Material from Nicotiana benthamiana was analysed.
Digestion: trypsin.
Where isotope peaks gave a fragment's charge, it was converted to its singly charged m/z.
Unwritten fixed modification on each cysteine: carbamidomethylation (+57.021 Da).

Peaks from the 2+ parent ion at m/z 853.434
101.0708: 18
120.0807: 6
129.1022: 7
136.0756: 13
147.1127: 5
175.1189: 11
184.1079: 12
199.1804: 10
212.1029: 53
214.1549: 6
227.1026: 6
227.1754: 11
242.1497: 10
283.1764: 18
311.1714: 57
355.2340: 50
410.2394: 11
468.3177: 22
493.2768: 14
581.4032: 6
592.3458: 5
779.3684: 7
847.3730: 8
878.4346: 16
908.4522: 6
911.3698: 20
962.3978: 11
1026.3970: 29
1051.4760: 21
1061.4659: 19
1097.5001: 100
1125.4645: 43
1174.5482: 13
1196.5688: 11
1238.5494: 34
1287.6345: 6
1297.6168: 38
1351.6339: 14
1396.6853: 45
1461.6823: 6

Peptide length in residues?
It has 15 residues.

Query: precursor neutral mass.
Take the m/z, subtract 1.00728, multiply what remains by 2, and you get 1704.853 Da.

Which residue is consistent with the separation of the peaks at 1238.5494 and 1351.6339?
Observed 113.0845, residue mass 113.0841, matched to leucine or isoleucine (L/I).

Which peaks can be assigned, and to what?
175.1189 -> y1 +R, 911.3698 -> y8, 1026.3970 -> y9 +D, 1125.4645 -> y10 +V, 1238.5494 -> y11 +I, 1351.6339 -> y12 +I, 227.1754 -> b2 +LL, 355.2340 -> b3 +Q, 468.3177 -> b4 +I, 581.4032 -> b5 +I, 847.3730 -> y8-CH4SO, 962.3978 -> y9-CH4SO, 1061.4659 -> y10-CH4SO, 1174.5482 -> y11-CH4SO, 1287.6345 -> y12-CH4SO, 1461.6823 -> y13-H2O, 199.1804 -> a2, 101.0708 -> imm Q

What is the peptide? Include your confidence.
LLQIIVDGSCDM(+15.99)AVR, 99%

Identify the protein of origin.
Probable importin-7 homolog (LOC104242680, A0A1U7Y280, Nicotiana sylvestris), residues 41 to 55 (other genes whose proteins hold it: 2).

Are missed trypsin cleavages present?
Missed cleavages: none.